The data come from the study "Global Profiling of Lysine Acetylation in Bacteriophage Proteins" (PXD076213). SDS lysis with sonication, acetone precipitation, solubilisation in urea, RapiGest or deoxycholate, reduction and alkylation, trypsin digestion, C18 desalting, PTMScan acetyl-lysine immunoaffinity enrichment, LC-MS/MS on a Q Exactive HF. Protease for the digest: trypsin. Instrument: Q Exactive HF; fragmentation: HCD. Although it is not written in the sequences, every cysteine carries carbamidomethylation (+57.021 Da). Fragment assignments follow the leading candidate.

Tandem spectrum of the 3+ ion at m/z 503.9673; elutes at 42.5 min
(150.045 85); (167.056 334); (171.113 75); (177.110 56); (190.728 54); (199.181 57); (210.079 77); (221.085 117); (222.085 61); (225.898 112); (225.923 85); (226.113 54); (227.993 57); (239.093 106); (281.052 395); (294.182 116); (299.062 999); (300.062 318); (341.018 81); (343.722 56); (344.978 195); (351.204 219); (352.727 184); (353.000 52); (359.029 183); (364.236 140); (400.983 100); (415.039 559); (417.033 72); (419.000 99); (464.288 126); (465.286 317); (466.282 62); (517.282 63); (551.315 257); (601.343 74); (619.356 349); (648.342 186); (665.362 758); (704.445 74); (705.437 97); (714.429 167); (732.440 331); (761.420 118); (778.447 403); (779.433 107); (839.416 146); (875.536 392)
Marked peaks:
294.18	y2
351.20	y3
464.29	y4
551.32	y5
665.36	y6
778.45	y7
364.24	b3
465.29	b4
619.36	b6
732.44	b7
648.34	y6-NH3
761.42	y7-NH3
601.34	b6-H2O
714.43	b7-H2O
199.18	a2
704.45	a7
Putative IDs:
  LIHTPGILNSLGFK (confidence 99%)
Formula: C71H116N18O18
Monoisotopic mass: 1508.8715 Da
Precursor error: +5.7 ppm
Intensity explained: 40%
Bonds covered: 9 of 13
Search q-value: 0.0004
Neutral mass: 1508.880 Da
Stretches of unproven order: L1-H3, P5-G6, F13-K14